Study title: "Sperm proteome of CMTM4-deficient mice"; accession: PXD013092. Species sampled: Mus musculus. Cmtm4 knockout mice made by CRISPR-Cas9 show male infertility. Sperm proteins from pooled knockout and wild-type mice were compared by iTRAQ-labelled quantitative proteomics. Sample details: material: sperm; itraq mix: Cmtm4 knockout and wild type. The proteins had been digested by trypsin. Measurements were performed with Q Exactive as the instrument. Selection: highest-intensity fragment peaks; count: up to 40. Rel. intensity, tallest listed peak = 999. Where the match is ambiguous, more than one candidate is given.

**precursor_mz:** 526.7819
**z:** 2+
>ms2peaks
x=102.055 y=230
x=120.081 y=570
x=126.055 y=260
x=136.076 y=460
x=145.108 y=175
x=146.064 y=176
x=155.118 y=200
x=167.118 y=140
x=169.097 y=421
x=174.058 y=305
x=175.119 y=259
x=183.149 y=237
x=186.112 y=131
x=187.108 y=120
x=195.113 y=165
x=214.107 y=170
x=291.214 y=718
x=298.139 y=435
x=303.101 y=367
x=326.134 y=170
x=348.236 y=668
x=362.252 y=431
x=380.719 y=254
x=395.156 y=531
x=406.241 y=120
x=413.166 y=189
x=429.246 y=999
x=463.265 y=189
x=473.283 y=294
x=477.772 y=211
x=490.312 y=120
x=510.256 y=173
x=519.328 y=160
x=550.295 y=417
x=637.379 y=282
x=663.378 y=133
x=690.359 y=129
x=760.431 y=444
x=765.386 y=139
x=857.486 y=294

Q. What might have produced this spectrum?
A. (ac)-MELFQAK(itraq4)
Conf.: 0.99

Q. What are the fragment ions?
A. 291.214 is y1, 120.081 is immonium F, 362.252 is y2, 303.101 is b2, 174.058 is b1, 473.283 is y3-NH3, 637.379 is y4, 102.055 is immonium E, 146.064 is a1, 145.108 is intact tag, 490.312 is y3

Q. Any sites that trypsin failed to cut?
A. Zero missed sites.

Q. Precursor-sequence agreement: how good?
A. Referenced to the computed m/z of 526.7820, the error is -0.1 ppm.

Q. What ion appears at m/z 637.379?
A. m/z 637.379 corresponds to y4, i.e. the last 4 residues (FQAK), charge 1+.